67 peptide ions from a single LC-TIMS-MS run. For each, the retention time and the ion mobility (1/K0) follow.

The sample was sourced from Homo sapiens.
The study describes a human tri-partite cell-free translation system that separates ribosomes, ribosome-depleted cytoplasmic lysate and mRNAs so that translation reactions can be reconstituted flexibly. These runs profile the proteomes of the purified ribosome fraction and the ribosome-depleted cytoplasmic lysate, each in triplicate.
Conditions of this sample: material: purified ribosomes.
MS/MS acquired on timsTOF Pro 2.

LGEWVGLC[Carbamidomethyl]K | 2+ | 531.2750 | 62.3 min | 0.831
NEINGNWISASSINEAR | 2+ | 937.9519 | 67.4 min | 1.095
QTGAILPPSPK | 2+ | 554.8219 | 43.4 min | 0.882
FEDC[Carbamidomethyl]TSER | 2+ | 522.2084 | 12.8 min | 0.852
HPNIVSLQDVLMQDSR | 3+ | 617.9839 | 80.2 min | 0.894
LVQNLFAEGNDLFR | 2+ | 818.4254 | 94.1 min | 1.038
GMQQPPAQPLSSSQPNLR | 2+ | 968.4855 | 51.3 min | 1.111
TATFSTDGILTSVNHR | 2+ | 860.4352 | 64.1 min | 1.142
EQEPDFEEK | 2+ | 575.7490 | 25.8 min | 0.865
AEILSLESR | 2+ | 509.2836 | 53.0 min | 0.847
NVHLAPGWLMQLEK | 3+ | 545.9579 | 83.5 min | 0.796
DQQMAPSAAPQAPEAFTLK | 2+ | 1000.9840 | 73.4 min | 1.165
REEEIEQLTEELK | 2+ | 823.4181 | 63.4 min | 1.067
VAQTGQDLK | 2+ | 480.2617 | 12.2 min | 0.809
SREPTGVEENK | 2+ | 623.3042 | 9.6 min | 0.883
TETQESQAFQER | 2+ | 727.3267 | 21.8 min | 0.966
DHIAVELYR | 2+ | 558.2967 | 46.9 min | 0.873
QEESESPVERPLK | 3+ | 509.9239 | 23.5 min | 0.757
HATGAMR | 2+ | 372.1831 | 11.2 min | 0.724
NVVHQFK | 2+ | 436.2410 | 13.6 min | 0.792
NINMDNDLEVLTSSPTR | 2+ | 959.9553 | 78.3 min | 1.132
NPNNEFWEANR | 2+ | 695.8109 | 45.9 min | 0.932
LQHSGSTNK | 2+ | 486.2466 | 0.7 min | 0.789
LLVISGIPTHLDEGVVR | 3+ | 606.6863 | 87.1 min | 0.839
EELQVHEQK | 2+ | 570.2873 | 13.6 min | 0.871
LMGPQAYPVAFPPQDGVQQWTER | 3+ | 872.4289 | 94.2 min | 0.970
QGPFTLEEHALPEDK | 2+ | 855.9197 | 59.1 min | 1.084
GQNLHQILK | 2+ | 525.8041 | 26.3 min | 0.869
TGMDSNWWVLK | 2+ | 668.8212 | 86.0 min | 0.937
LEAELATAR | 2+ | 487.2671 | 33.8 min | 0.809
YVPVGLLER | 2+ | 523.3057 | 67.5 min | 0.858
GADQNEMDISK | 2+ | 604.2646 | 22.2 min | 0.887
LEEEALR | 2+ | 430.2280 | 24.4 min | 0.761
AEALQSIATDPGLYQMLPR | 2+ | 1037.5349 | 97.6 min | 1.185
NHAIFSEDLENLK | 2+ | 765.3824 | 60.7 min | 1.046
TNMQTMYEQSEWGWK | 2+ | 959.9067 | 73.2 min | 1.087
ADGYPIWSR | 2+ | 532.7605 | 54.0 min | 0.829
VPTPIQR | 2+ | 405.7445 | 26.3 min | 0.743
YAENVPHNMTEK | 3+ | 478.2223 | 23.0 min | 0.794
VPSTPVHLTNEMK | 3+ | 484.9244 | 43.9 min | 0.818
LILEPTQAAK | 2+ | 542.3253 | 47.9 min | 0.888
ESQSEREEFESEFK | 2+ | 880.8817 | 38.8 min | 1.051
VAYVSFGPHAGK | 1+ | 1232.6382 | 41.0 min | 1.545
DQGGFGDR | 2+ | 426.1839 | 14.1 min | 0.745
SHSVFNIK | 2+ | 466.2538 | 29.3 min | 0.822
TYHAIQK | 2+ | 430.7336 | 9.2 min | 0.752
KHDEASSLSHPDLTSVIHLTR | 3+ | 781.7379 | 61.4 min | 0.944
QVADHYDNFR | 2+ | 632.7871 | 24.9 min | 0.939
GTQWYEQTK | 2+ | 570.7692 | 29.3 min | 0.879
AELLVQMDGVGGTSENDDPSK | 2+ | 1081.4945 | 69.9 min | 1.200
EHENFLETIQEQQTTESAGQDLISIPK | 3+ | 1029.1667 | 90.0 min | 1.051
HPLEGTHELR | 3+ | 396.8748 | 14.4 min | 0.743
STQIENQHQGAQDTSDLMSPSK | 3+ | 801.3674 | 34.3 min | 0.914
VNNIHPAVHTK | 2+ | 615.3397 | 11.0 min | 0.938
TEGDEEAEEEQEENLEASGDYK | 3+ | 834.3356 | 42.3 min | 0.927
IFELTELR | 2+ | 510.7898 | 75.6 min | 0.858
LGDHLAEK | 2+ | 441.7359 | 13.1 min | 0.793
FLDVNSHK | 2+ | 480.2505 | 23.5 min | 0.814
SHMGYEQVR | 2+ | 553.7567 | 15.3 min | 0.854
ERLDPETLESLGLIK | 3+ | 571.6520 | 86.1 min | 0.859
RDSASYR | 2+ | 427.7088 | 7.2 min | 0.768
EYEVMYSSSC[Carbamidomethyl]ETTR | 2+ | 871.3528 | 41.8 min | 1.062
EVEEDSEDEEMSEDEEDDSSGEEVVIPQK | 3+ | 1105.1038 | 57.9 min | 1.131
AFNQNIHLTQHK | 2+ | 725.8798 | 24.2 min | 1.007
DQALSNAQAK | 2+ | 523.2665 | 12.9 min | 0.838
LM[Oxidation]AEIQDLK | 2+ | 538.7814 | 46.6 min | 0.859
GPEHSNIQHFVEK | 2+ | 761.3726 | 23.3 min | 1.034